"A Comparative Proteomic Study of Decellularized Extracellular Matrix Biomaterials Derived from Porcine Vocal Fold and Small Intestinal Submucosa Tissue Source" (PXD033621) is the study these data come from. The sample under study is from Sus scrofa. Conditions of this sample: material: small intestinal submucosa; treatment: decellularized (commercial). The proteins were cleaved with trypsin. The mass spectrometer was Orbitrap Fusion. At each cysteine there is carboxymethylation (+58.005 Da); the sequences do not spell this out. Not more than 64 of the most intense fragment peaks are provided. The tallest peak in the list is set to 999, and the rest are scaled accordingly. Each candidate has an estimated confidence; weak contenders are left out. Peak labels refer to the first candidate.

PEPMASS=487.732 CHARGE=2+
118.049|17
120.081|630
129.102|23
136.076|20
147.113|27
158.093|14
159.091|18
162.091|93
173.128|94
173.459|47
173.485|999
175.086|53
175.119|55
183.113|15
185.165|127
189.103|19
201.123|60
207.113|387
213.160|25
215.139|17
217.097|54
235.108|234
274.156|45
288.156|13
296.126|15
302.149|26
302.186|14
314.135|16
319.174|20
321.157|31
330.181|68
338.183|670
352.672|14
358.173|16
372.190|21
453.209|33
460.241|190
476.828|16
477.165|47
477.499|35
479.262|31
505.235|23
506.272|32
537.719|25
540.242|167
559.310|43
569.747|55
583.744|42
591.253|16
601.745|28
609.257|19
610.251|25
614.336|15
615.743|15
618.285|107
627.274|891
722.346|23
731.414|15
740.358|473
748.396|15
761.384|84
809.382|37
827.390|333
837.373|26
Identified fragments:
- 175.119: y1
- 338.183: y2
- 453.209: y3
- 540.242: y4
- 627.274: y5
- 740.358: y6
- 827.390: y7
- 235.108: b2
- 158.093: y1-NH3
- 321.157: y2-NH3
- 609.257: y5-H2O
- 610.251: y5-NH3
- 722.346: y6-H2O
- 809.382: y7-H2O
- 217.097: b2-H2O
- 330.181: b3-H2O
- 207.113: a2
- 173.128: internal SI-CO
- 183.113: internal SI-H2O
- 201.123: internal SI
- 288.156: internal SIS
- 120.081: Imm-F
- 136.076: Imm-Y
Peptide: FSISSDYR (secure)
PTMs: none; Elemental formula: C43H63N11O15; Theoretical neutral mass: 973.4505 Da; Bonds covered: 7 of 7; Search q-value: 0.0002; Stretches of unproven order: none